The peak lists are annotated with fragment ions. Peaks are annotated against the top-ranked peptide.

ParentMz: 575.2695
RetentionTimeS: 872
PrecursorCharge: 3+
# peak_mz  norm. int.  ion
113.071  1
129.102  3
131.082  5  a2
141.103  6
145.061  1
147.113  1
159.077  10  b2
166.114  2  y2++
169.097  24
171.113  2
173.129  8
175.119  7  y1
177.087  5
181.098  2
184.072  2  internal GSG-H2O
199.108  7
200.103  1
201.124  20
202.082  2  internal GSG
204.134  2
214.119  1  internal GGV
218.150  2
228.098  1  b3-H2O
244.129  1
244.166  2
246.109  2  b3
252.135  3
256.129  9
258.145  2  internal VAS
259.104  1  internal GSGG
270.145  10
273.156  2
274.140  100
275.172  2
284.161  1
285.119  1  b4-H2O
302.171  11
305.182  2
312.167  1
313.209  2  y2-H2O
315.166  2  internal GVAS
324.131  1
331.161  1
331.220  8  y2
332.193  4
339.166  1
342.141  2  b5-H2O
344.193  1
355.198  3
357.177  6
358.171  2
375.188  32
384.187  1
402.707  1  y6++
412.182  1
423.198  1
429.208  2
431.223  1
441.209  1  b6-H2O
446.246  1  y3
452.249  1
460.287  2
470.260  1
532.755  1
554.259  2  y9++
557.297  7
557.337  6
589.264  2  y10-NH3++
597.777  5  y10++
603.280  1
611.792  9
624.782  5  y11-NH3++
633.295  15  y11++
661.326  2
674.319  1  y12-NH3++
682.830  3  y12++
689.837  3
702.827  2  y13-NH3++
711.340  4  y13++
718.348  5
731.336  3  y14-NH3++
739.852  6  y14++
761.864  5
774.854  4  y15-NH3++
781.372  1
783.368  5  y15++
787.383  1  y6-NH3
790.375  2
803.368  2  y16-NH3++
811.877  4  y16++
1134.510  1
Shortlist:
- TGSGGVASSSESN[+0.9840]RDRR [firm, 98%]
Formula: C64H110N26O30
Calculated monoisotopic mass: 1722.7881 Da
Backbone bonds with an ion: 12 of 16
Organism: Homo sapiens

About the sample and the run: Taxonomy: Homo sapiens. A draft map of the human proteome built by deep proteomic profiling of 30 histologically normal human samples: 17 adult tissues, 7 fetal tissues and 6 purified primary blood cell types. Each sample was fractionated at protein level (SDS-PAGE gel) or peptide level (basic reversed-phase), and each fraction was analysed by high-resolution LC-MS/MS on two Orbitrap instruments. Experimental condition: clinical group: histologically normal; time: adult; material: retina; extract: SDS-PAGE gel protein fractionation; method: gel fractionation, LTQ Orbitrap Elite; fraction: 11. Enzyme: trypsin. Method used for fragmentation: HCD.